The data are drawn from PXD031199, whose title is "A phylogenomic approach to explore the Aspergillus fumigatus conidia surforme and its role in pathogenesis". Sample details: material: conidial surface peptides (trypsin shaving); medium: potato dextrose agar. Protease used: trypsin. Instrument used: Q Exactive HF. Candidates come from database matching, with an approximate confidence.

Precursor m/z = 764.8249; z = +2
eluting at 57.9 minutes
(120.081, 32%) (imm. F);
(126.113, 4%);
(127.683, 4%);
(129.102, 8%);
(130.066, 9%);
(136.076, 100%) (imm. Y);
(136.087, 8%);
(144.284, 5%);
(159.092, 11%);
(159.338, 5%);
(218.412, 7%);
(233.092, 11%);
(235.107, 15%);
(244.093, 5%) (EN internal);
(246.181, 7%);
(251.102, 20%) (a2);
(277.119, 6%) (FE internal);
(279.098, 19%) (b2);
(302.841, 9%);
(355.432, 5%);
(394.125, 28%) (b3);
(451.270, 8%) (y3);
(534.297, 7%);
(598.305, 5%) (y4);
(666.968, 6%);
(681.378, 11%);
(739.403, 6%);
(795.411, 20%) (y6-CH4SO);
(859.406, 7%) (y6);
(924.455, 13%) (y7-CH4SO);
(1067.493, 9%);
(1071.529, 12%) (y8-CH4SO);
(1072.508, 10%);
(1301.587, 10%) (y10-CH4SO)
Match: YDDFENFM[+15.9949]RLY
Certainty: 0.99
Modifications: oxidation on M8
Formula: C70H93N15O22S
Precursor mass error: +0.8 ppm
Neutral mass: 1527.635 Da